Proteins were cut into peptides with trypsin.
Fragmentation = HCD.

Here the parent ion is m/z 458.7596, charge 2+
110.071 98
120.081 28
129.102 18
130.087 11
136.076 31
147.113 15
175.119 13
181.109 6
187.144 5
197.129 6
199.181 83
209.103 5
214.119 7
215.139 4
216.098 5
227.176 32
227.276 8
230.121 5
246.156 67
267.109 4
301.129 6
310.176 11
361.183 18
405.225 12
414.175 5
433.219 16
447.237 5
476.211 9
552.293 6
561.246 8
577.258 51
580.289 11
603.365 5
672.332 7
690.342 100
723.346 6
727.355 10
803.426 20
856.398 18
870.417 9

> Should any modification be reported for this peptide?
No, there is none to report.

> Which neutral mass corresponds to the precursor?
915.505 Da, calculated as (m/z − 1.00728) × 2.

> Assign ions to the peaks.
y1 = 175.12, y2 = 246.16, y3 = 361.18, y4 = 476.21, y5 = 577.26, y6 = 690.34, y7 = 803.43, b2 = 227.18, y6-H2O = 672.33, a2 = 199.18, int LT-CO = 187.14, int LT-H2O = 197.13, int LT = 215.14

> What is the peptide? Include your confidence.
* LLLTDDAR 0.99

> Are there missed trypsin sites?
No.

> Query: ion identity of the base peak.
Identity of m/z 690.342: y6 - the last 6 residues (LTDDAR), charge 1+.